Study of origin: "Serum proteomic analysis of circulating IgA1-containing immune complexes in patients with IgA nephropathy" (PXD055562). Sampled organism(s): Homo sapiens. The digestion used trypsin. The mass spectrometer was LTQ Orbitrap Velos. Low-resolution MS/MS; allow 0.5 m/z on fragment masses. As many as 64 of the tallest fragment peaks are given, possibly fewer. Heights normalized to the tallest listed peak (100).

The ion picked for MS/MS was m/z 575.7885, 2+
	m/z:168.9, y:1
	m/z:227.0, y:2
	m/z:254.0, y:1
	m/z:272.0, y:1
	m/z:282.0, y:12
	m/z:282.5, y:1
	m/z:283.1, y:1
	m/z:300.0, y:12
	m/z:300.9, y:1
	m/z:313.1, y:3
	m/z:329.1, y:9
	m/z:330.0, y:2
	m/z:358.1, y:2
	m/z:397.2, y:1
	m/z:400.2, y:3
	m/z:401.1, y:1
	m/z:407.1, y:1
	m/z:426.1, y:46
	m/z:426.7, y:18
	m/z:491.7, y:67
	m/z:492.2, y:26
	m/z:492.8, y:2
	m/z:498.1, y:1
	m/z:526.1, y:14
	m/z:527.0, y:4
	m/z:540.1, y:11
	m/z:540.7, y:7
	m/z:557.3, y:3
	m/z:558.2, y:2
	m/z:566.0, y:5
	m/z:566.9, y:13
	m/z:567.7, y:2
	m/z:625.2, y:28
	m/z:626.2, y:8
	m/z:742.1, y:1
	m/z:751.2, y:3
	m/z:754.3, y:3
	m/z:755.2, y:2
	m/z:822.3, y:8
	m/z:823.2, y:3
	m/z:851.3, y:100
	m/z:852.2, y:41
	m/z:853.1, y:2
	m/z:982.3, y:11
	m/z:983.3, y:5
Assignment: APMPEPQAPGR
Certainty: 0.99
Modified residues: none
Formula: C49H79N15O15S
Calculated mass: 1149.5601 Da
Error: +2.1 ppm
Precursor neutral mass: 1149.562 Da
Ion assignments:
ion	m/z
b3-18	282.0
b3	300.0
y6^2	313.1
y3	329.1
y4	400.2
y4 iso1	401.1
y8^2	426.1
y9^2	491.7
b5	526.1
b5 iso1	527.0
y10^2	540.1
precursor-18^2	566.9
y6	625.2
y6 iso1	626.2
b7	751.2
y7	754.3
y7 iso1	755.2
b8	822.3
b8 iso1	823.2
y8	851.3
y8 iso1	852.2
y9	982.3
y9 iso1	983.3